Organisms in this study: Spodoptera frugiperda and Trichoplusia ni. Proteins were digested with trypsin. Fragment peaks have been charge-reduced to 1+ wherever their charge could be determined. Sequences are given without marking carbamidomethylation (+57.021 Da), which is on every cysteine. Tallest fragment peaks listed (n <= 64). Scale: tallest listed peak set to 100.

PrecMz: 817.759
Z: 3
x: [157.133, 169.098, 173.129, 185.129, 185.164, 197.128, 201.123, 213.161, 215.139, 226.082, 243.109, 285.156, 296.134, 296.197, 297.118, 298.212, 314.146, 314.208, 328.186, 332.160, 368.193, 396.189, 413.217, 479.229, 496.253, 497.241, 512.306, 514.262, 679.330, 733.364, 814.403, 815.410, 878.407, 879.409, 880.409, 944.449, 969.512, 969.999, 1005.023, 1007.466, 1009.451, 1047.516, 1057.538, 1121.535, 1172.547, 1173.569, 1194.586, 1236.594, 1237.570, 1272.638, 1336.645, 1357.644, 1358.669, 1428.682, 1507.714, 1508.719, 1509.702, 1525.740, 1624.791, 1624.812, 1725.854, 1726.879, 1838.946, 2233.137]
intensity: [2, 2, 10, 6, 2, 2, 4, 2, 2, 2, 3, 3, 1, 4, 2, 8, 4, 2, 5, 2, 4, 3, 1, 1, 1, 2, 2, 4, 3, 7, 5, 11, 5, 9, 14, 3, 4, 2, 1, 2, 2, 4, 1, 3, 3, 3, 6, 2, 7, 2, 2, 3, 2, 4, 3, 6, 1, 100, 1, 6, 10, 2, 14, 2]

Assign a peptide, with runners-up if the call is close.
TVQNAVITVPAYFNDSQRQATK
Estimated probability: 0.99
Other possibilities: n/a

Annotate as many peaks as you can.
- PA internal, 169.098
- a(2), 173.129
- VI-CO internal, 185.164
- VP internal, 197.128
- b(2), 201.123
- VI internal, 213.161
- IT internal, 215.139
- QN internal, 243.109
- NAV internal, 285.156
- VIT-H2O internal, 296.197
- QNA internal, 314.146
- VIT internal, 314.208
- PAY internal, 332.160
- VQNA internal, 413.217
- PAYF internal, 479.229
- b(5)-H2O, 496.253
- b(5)-NH3, 497.241
- b(5), 514.262
- y(11)++, 679.330
- y(17)++, 969.512
- y(18)++, 1005.023
- y(9), 1047.516
- y(10), 1194.586
- y(11), 1357.644
- y(12), 1428.682
- y(13)-H2O, 1507.714
- y(13)-NH3, 1508.719
- y(13), 1525.740
- y(14), 1624.812
- y(15), 1725.854
- y(16), 1838.946
- y(20)-H2O, 2233.137

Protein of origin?
Heat shock 70 kDa protein cognate 4 (SFRICE003522.2, A0A2H1WFA2, Spodoptera frugiperda), residues 139 to 160 (not unique: other genes encoding it, 3).

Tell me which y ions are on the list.
y9, y10, y11, y12, y13, y14, y15, y16, y17 and y18.

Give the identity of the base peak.
m/z 1525.740 is identified as y(13), representing the last 13 residues (PAYFNDSQRQATK), charge 1+.

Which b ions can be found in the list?
b2 and b5.